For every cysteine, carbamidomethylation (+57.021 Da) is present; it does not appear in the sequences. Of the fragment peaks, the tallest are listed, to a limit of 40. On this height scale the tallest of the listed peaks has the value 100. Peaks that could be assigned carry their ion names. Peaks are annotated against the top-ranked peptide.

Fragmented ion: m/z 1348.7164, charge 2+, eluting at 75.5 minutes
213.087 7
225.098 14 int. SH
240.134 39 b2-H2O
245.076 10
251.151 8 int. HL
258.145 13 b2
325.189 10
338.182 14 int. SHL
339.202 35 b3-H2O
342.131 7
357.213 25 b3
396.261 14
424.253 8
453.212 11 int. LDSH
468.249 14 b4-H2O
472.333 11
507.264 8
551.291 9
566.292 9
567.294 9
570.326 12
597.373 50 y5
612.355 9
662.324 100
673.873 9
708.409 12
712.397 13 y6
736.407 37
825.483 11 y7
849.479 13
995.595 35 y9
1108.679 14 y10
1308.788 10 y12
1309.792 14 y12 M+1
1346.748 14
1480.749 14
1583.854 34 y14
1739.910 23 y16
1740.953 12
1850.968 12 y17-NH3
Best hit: EKVETELQGVCDTVLGLLDSHLIK - fairly high
Elemental formula: C117H198N30O40S
Theoretical neutral mass: 2695.4102 Da
Share of listed intensity explained: 54%
Cleavages seen: 10 of 23
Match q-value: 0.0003
Source protein: 14-3-3 protein sigma (SFN, P31947)
Neutral mass: 2695.418 Da
Order taken from the database: E1-K2, E4-Q8, G9-V10, C11-D12, T13-V14, G16-L17, S20-K24

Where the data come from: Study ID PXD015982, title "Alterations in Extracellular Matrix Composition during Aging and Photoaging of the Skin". The analysed material came from Homo sapiens. Protein cleavage by trypsin. Measured on LTQ Orbitrap Velos.